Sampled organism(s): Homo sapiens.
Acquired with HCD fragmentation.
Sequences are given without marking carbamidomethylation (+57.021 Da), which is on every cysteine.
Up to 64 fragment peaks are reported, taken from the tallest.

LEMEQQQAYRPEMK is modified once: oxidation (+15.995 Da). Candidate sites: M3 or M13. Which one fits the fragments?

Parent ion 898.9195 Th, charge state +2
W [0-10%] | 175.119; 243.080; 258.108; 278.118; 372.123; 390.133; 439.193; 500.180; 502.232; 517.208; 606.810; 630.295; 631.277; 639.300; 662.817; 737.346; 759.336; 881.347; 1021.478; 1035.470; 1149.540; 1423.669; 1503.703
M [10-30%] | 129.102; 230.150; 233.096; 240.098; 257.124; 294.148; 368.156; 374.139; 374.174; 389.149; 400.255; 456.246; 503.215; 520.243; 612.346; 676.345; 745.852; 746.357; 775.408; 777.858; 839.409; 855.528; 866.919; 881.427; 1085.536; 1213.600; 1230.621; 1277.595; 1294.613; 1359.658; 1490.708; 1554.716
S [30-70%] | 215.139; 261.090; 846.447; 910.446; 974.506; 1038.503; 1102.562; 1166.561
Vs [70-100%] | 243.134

The modification is located at M13, i.e. LEMEQQQAYRPEM[Oxidation]K. Localization to M13 is in line with y7 at 910.446, y8 at 1038.503 and y9 at 1166.561; localization to M3 is not.

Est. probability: 99%
Assigned peaks: b2 = 243.134, a2 = 215.139, y7 = 910.446, y8-CH4SO = 974.506, y8 = 1038.503, EM internal = 261.090, y7-CH4SO = 846.447, y9-CH4SO = 1102.562, y9 = 1166.561, b3 = 374.174, b10 = 1277.595, y10-CH4SO = 1230.621, prec-CH4SO²⁺ = 866.919, y4 = 520.243, y5 = 676.345, y6 = 839.409, MEQ internal = 389.149, y4-CH4SO = 456.246, EQ-H2O internal = 240.098, y10 = 1294.613, y2 = 294.148, b4 = 503.215, y5-CH4SO = 612.346, y11-CH4SO = 1359.658, y12-CH4SO²⁺ 13C = 746.357, y2-CH4SO = 230.150, y1-H2O = 129.102, y12²⁺ = 777.858, QQ internal = 257.124, y6-CH4SO = 775.408, y12-CH4SO = 1490.708, PEM[Oxidation] internal = 374.139, y12-CH4SO²⁺ = 745.852, y12 = 1554.716, EM-CO internal = 233.096, EQ internal = 258.108, y8-NH3 = 1021.478, y11 = 1423.669, b5 = 631.277, y9-NH3 = 1149.540, b10²⁺ = 639.300, b12 = 1503.703, b10-H2O²⁺ = 630.295, EME-H2O internal = 372.123, EM-H2O internal = 243.080, y4-H2O = 502.232, MEQQ internal = 517.208, EME internal = 390.133, b6 = 759.336